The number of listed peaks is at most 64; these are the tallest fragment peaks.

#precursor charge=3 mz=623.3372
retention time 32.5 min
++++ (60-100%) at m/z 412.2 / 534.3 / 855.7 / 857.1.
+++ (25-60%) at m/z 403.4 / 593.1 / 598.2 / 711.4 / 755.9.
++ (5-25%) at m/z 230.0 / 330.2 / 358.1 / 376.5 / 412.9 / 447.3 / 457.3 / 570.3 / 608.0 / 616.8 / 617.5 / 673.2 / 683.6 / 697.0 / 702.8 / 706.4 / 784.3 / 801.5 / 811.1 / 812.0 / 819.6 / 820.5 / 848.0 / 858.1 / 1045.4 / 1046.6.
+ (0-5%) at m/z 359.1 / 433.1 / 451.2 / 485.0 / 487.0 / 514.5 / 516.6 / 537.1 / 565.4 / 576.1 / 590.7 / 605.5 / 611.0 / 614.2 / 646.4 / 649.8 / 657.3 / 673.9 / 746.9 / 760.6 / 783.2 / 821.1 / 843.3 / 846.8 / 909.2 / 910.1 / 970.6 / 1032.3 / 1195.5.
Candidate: (tmt)-QVLIC(cam)SDQPEAK(tmt) with a sodium ion in place of a proton (+21.982 Da); the site is not settled
Est. probability: 90%
Other candidates: none
Neutral mass: 1866.990 Da
Peak labels:
* 330.2 = a(1)
* 358.1 = b(1)
* 359.1 = b(1) 13C
* 376.5 = y(1)
* 447.3 = y(2)
* 457.3 = b(2)
* 534.3 = b(7)++
* 570.3 = b(3)
* 593.1 = y(8)++
* 598.2 = b(8)++
* 617.5 = p-H2O+++
* 649.8 = y(9)++
* 673.2 = y(4)
* 683.6 = b(4)
* 706.4 = y(10)++
* 711.4 = b(10)++
* 755.9 = y(11)++
* 784.3 = y(5)-NH3
* 801.5 = y(5)
* 1195.5 = b(8)

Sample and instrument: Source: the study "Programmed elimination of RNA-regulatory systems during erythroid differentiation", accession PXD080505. The study covers Homo sapiens and Mus musculus. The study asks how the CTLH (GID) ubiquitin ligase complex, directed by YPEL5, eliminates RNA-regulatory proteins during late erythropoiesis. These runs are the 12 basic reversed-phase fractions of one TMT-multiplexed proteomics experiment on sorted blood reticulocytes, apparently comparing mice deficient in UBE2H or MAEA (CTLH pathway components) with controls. Sample details: material: sorted blood reticulocytes; method: TMT multiplexed, SPS-MS3 with FAIMS; fraction: BPRP fraction 04. Protease: trypsin. Method used for fragmentation: CID. Low-resolution MS/MS; allow 0.5 m/z on fragment masses.